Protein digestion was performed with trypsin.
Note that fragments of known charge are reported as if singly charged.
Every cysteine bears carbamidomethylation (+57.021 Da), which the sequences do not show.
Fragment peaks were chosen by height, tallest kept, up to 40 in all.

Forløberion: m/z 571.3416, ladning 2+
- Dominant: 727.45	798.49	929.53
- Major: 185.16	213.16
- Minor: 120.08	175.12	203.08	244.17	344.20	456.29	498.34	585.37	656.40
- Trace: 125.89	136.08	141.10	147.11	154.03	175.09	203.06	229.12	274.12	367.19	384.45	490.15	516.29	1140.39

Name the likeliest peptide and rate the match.
IVMAAASPLIR (99%)

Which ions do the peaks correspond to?
y9 929.53
y7 727.45
y8 798.49
a2 185.16
b2 213.16
y6 656.40
y5 585.37
y1 175.12
y4 498.34
int(MA) 203.08
b3 344.20
int(MA-CO) 175.09
int(MAA) 274.12

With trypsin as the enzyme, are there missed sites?
No.

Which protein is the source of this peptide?
Transcription factor Ken isoform X1 (LOC118279404, A0A9R0DIE0, Spodoptera frugiperda), residues 75 to 85; the same sequence is also encoded elsewhere (other genes: 1).

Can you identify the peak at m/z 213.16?
Peak at m/z 213.16, assigned b2: the first 2 residues (IV), charge 1+.